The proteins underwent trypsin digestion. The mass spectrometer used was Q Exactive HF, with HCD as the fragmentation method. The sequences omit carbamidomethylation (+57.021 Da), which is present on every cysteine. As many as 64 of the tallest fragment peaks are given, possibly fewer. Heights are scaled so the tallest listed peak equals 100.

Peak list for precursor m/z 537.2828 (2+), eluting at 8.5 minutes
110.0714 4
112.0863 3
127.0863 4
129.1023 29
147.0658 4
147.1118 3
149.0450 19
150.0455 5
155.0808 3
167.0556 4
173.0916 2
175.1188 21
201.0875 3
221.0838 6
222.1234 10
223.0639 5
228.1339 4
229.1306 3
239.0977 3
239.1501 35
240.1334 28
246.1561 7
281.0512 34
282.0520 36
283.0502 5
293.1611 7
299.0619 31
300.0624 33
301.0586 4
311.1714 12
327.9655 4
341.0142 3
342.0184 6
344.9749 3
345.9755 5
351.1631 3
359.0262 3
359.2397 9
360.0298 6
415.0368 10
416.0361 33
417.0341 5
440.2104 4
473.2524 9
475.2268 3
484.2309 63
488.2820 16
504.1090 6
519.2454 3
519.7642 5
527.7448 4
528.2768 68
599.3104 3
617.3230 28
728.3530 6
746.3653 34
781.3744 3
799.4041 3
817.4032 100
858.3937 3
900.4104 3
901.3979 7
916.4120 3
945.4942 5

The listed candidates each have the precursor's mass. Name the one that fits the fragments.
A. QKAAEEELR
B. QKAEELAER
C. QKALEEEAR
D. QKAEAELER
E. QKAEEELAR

E
Ion types: b and y; matched: 6 for A, 7 for B, 6 for C, 7 for D and 9 for E.

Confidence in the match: 99%
Interpreted peaks: 817.40 = y7, 528.28 = parent-H2O(2+), 239.15 = b2-H2O, 746.37 = y6, 617.32 = y5, 240.13 = b2-NH3, 175.12 = y1, 488.28 = y4, 311.17 = b3-NH3, 359.24 = y3, 473.25 = y8(2+), 246.16 = y2, 728.35 = y6-H2O, 945.49 = y8, 440.21 = b4-NH3, 229.13 = y2-NH3, 112.09 = imm R-NH3, 599.31 = y5-H2O, 201.09 = internal-AE, 173.09 = internal-AE-CO